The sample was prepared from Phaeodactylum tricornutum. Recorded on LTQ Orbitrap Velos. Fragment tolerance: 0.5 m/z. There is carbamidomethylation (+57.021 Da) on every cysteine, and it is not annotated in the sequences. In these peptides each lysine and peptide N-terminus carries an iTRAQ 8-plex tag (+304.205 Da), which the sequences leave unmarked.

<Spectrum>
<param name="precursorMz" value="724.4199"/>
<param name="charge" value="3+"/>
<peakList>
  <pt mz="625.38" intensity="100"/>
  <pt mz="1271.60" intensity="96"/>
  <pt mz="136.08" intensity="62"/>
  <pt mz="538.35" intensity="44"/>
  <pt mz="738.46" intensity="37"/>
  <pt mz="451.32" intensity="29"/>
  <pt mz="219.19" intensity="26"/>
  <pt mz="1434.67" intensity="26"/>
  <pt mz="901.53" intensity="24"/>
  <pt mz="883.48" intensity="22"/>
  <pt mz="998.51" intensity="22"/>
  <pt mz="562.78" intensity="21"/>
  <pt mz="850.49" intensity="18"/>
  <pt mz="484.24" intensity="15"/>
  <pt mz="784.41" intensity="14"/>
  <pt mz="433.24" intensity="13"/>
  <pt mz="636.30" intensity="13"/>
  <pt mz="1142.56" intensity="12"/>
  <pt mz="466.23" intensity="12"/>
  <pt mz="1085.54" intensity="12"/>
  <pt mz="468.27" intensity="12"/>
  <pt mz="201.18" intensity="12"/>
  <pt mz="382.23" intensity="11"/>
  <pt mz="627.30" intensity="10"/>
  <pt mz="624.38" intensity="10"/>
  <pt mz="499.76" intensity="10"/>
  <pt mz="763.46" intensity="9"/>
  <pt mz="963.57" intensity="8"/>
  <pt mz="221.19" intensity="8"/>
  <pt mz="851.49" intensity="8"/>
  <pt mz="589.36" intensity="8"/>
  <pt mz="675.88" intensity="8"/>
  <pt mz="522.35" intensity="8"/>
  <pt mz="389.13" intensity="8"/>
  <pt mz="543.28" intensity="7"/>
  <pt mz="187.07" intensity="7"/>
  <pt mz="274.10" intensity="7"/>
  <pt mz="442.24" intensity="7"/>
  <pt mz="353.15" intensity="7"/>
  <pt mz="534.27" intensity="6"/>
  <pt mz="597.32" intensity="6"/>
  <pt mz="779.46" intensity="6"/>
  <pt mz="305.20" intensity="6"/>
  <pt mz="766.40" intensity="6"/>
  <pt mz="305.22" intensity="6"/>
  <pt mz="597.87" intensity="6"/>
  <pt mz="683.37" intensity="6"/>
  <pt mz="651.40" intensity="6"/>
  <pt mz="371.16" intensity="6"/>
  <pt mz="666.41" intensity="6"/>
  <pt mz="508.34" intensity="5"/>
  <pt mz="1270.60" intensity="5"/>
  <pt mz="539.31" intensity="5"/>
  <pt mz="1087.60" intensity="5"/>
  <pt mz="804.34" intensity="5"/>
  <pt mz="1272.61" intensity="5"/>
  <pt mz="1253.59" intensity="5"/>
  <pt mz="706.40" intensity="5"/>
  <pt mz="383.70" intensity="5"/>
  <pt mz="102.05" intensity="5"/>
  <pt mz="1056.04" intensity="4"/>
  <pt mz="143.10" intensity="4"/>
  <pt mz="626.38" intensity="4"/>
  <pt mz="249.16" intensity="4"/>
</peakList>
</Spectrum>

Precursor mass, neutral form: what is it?
2170.238 Da, the result of (m/z minus 1.00728) times 3.

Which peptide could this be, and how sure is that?
QEYYKIAESK (confidence 0.99)

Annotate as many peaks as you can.
imm(Y) (136.08), b(1) (433.24), y(1) (451.32), a(2) (534.27), y(2) (538.35), y(2) isotope (539.31), y(4) (738.46)

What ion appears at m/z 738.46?
m/z 738.46, ion y(4), the last 4 residues (AESK), charge 1+.

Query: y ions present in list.
y1, y2 and y4.